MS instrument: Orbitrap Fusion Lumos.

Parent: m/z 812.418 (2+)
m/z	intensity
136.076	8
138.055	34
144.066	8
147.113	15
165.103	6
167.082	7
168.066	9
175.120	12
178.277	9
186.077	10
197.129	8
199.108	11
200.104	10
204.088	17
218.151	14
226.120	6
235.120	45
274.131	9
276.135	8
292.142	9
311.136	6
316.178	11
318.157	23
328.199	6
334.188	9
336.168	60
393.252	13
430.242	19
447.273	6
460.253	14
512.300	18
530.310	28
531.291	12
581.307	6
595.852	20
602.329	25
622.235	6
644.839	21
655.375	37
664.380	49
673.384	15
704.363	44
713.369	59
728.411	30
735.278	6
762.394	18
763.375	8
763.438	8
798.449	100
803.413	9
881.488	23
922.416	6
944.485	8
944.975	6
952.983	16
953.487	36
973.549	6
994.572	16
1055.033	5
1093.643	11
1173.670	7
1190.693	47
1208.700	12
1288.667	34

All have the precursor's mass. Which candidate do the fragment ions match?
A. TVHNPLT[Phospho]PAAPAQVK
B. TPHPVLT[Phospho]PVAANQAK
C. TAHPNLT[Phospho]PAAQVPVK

Choice B, TPHPVLT[Phospho]PVAANQAK. b and y ions that find a matching peak: 1 for A, 11 for B and 1 for C.

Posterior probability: 0.99
Annotated peaks: y1+ = 147.113; y2+ = 218.151; y4+ = 460.253; y5+ = 531.291; y6+ = 602.329; y8+ = 798.449; y12+ = 1288.667; y12++ = 644.839; y13++ = 713.369; b2+ = 199.108; b3+ = 336.168; y3-H2O+ = 328.199; y9-H3PO4+ = 881.488; y10-H3PO4+ = 994.572; y11-H3PO4+ = 1093.643; y12-H3PO4+ = 1190.693; y12-H3PO4++ = 595.852; y13-H3PO4++ = 664.380; y13-H2O++ = 704.363; b3-H2O+ = 318.157; b7-H3PO4+ = 728.411; p-H2O++ = 803.413; int(PV) = 197.129; int(QA) = 200.104; int(PH) = 235.120; int(HPV) = 334.188; int(HPVL) = 447.273; int(PVAANQ) = 581.307